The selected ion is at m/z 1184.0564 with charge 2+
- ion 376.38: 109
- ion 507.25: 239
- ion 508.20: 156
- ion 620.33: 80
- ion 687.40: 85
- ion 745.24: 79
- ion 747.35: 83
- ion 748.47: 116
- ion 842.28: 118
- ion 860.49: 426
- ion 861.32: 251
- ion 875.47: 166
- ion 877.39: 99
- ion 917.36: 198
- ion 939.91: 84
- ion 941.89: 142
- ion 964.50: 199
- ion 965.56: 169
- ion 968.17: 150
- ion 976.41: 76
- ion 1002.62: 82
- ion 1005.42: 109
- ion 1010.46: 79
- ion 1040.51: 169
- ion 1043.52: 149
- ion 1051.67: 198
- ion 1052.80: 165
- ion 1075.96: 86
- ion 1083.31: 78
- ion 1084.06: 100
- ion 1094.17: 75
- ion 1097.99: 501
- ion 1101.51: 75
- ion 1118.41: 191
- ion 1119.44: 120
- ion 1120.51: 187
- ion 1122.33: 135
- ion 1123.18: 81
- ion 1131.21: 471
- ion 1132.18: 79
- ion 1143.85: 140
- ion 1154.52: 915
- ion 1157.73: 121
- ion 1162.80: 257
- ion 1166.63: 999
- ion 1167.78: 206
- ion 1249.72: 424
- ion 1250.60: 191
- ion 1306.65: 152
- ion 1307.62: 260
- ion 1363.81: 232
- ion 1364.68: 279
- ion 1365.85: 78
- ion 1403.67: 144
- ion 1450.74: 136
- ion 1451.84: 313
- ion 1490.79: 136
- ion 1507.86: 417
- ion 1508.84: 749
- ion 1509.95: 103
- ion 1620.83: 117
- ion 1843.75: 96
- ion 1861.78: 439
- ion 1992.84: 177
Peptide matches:
#1 [Acetyl]-MDGSGEQLGSGGPTSSEQIMK[TMT6plex]	firm
PTMs: acetylation on the N-terminus and a TMT 6/10/11-plex tag on K21
Formula: C93[13C]4H160N25[15N]O38S2
Theoretical neutral mass: 2366.0933 Da
Precursor error: +2.1 ppm
Cleavages seen: 17 of 20
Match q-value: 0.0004
Neutral mass: 2366.098 Da
Residues the ladder does not order: G3-S4, E6-Q7, P13-T14
Assigned peaks: 376.38 = y(1)+; 507.25 = y(2)+; 620.33 = y(3)+; 745.24 = y(13)-H2O++; 747.35 = b(7)+; 748.47 = y(4)+; 842.28 = b(8)-H2O+; 860.49 = b(8)+; 861.32 = b(8)+ isotope; 877.39 = y(5)+; 917.36 = b(9)+; 939.91 = y(16)++; 964.50 = y(6)+; 968.17 = y(17)++; 976.41 = a(10)+; 1002.62 = y(18)-H2O++; 1040.51 = y(19)++; 1043.52 = b(11)-H2O+; 1051.67 = y(7)+; 1052.80 = y(7)+ isotope; 1097.99 = y(20)++; 1101.51 = b(12)-NH3+; 1118.41 = b(12)+; 1119.44 = b(12)+ isotope; 1249.72 = y(9)+; 1250.60 = y(9)+ isotope; 1306.65 = y(10)+; 1363.81 = y(11)+; 1403.67 = b(15)+; 1450.74 = y(12)+; 1490.79 = b(16)+ or y(13)-NH3+; 1507.86 = y(13)+; 1620.83 = y(14)+; 1843.75 = b(19)-NH3+

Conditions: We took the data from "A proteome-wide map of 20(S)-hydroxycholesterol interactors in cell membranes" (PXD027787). Taxonomy: Mus musculus. Sample details: strain: NIH3T3; material: cell lysate; extract: biotinylated 20(S)-hydroxycholesterol probe pulldown; method: TMT6plex labelling, real-time search. Enzymatic digestion was performed using trypsin. Peptide fragmentation: CID. The fragment scans are low resolution (about ±0.5 m/z).